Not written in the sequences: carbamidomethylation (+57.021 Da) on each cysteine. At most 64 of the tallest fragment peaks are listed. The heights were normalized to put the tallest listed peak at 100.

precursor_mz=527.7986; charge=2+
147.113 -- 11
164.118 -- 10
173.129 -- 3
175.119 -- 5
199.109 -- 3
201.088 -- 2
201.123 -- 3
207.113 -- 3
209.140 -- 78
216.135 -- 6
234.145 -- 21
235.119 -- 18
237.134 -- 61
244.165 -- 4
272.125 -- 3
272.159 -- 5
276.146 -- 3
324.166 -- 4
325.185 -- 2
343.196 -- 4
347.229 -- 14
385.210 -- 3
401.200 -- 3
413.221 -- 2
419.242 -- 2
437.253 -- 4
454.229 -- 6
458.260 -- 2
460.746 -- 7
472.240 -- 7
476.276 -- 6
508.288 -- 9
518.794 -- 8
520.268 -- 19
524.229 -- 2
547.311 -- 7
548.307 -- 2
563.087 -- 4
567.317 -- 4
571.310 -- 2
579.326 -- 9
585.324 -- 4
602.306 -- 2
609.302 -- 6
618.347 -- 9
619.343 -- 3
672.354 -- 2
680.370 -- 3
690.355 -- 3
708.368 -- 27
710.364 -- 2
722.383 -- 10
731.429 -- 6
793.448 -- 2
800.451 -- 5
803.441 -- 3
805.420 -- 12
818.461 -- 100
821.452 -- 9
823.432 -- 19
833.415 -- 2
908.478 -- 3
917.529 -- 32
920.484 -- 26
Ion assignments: 147.113 y1, 173.129 internal-SL-CO, 201.088 internal-AE, 201.123 internal-SL, 209.140 a2, 216.135 y2-H2O, 234.145 y2, 237.134 b2, 272.125 internal-AAE, 272.159 internal-SLA, 324.166 b3, 343.196 internal-SLAA, 347.229 y3, 385.210 internal-LAAE, 401.200 internal-AELS, 419.242 b4-H2O, 437.253 b4, 458.260 y4-H2O, 476.276 y4, 508.288 b5, 518.794 parent-H2O++, 547.311 y5, 579.326 b6, 618.347 y6, 680.370 a7, 690.355 b7-H2O, 708.368 b7, 731.429 y7, 800.451 y8-H2O, 803.441 b8-H2O, 818.461 y8, 821.452 b8, 908.478 b9, 917.529 y9
Call: HVSLAAELSK
Est. probability: 99%
Elemental formula: C46H79N13O15 | Calculated mass: 1053.5819 Da | Precursor error: +0.7 ppm | Explained intensity: 71% | Cleavages seen: 9 of 9 | Protein match: E3 SUMO-protein ligase RanBP2 (RANBP2, P49792) | Taxon: Homo sapiens | Observed mass: 1053.583 Da | Residues whose order the peaks leave open: none

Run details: The sample originates from Homo sapiens. Sample details: strain: NB4; material: cells; medium: RPMI-1640; method: label-free nanoLC-MS/MS, Q Exactive, Top10 HCD. Frag. method: HCD.